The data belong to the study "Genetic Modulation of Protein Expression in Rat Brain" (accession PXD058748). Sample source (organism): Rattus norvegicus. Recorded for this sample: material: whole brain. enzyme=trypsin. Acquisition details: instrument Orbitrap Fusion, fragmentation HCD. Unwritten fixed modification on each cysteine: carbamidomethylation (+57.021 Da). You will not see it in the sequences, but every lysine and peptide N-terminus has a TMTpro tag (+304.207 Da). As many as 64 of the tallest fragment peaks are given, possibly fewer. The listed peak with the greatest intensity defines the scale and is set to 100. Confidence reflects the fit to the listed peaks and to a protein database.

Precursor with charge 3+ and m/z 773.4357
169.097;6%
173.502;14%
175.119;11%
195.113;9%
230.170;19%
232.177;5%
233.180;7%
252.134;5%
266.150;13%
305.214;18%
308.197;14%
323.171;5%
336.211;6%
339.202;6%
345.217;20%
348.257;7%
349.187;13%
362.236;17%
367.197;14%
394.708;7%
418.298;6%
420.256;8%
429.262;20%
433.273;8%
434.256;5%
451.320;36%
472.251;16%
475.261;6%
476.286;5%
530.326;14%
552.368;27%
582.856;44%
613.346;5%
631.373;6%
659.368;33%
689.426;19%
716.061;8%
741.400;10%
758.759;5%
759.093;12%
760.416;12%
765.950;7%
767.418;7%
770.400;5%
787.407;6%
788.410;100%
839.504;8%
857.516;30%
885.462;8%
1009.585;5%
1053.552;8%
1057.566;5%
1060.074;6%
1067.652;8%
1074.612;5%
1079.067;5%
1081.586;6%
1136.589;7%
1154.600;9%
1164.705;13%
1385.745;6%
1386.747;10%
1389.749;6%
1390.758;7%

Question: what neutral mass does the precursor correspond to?
The expression (m/z − 1.00728) × 3 evaluates to 2317.285 Da.

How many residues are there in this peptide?
It has 17 residues.

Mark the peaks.
int. PA 169.10, int. PP 195.11, int. PPA 266.15, whole tag 305.21, int. PPL 308.20, y3-H2O^2+ 336.21, y3^2+ 345.22, b1 362.24, int. PPAT 367.20, y5-H2O^2+ 420.26, y5^2+ 429.26, y1 451.32, int. PPLPA 476.29, b3 530.33, y2 552.37, y8^2+ 582.86, int. PPLPAH 613.35, a4 631.37, b4 659.37, y3 689.43, a5 760.42, y12^2+ 765.95, b5-H2O 770.40, b5 788.41, y5-H2O 839.50, y5 857.52, b6 885.46, b8 1053.55, y7 1067.65, b9-H2O 1136.59, b9 1154.60, y8 1164.71

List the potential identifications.
GPAEEPPATPPLPAHTK - high, 99%

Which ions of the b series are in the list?
b1, b3, b4, b5, b6, b8 and b9.

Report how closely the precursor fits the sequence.
-3.2 ppm, based on a calculated m/z of 773.4382.

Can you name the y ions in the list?
y1, y2, y3, y5, y7, y8 and y12.